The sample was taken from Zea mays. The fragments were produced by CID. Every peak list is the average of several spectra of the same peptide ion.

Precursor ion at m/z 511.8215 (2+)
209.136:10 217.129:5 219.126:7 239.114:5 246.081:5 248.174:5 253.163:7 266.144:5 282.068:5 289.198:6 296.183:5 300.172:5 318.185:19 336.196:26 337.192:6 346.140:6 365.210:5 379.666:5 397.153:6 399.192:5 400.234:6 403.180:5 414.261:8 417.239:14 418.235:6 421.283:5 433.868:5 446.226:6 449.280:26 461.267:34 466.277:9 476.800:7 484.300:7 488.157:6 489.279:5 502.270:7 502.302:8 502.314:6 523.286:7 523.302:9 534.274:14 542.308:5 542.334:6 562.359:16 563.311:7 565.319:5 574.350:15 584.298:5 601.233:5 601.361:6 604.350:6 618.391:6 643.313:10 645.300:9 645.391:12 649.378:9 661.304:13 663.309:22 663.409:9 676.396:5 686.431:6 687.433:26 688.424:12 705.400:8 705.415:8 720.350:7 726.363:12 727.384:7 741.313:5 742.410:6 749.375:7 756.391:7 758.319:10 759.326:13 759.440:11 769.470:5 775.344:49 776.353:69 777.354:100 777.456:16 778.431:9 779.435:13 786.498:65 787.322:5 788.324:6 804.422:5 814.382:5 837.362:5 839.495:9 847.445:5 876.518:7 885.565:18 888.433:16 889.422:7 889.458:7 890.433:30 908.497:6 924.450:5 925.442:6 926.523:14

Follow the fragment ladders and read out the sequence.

Precursor record: m/z 511.8215 | charge 2+ | neutral mass 1021.628 Da.

y-ion ladder, read starting at the C-terminus, from H2O plus a proton (19.018):
y ion 461.267: +442.249 = residues left unassigned
y ion 574.350: +113.083 = L/I
y ion 687.433: +113.083 = L/I
y ion 786.498: +99.065 = V
y ion 885.565: +99.067 = V
From the last y ion to the whole peptide (MH+): 137.07 = H

Series: b; read from: N-terminus; start: a proton (1.007):
b ion 336.196: +335.189 = residues left unassigned
b ion 449.280: +113.084 = L/I
b ion 562.359: +113.079 = L/I
b ion 663.409: +101.050 = T
b ion 777.456: +114.047 = N
b ion 876.518: +99.062 = V
(MH+ - H2O) less the final b ion: 128.11 = K

HVVLITNVK matches; calculated mass 1021.628 Da. The masses do not tell L from I, so that choice is not read from the ladders.

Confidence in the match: firm
Ion assignments: 209.136 [a2], 318.185 [b3-H2O], 336.196 [b3], 421.283 [a4], 449.280 [b4], 461.267 [y4], 562.359 [b5], 574.350 [y5], 645.391 [b6-H2O], 663.409 [b6], 687.433 [y6], 759.440 [b7-H2O], 769.470 [y7-NH3], 777.456 [b7], 786.498 [y7], 876.518 [b8], 885.565 [y8]